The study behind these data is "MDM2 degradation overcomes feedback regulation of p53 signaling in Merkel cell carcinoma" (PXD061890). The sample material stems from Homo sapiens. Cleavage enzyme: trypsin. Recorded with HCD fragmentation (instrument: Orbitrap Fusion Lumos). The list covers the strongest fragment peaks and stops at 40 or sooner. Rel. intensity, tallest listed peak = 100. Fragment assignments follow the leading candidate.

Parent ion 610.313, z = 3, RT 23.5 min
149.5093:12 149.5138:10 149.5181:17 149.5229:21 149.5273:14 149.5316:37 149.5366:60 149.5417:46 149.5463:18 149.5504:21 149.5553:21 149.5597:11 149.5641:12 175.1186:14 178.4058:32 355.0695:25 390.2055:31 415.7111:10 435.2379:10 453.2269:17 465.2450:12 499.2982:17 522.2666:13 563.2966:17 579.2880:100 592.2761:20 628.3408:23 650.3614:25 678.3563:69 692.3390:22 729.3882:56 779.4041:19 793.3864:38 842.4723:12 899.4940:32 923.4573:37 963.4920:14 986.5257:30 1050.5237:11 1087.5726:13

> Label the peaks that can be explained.
175.1186: y(1); 435.2379: y(3); 465.2450: b(1); 499.2982: y(4)-CH4SO; 522.2666: b(2); 563.2966: y(4); 579.2880: b(3); 628.3408: y(5)-CH4SO; 650.3614: a(4); 678.3563: b(4); 692.3390: y(5); 729.3882: y(6)-CH4SO; 779.4041: b(5); 793.3864: y(6); 842.4723: y(7)-CH4SO; 899.4940: y(8)-CH4SO; 923.4573: b(7); 963.4920: y(8); 986.5257: y(9)-CH4SO; 1050.5237: y(9); 1087.5726: y(10)-CH4SO

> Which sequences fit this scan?
[+304.2071]-C[+57.0215]GGVTSGLTEQLM[+15.9949]R
Confidence in the match: 99%
Alternatives: none in contention

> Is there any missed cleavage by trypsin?
It has none.

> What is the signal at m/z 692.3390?
The peak at m/z 692.3390 belongs to y(5), i.e. the last 5 residues (EQLMR), charge 1+.

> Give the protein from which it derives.
Cytotoxic granule associated RNA binding protein TIA1 (TIA1, P31483), residues 218 to 231.

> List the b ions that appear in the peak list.
b1, b2, b3, b4, b5 and b7.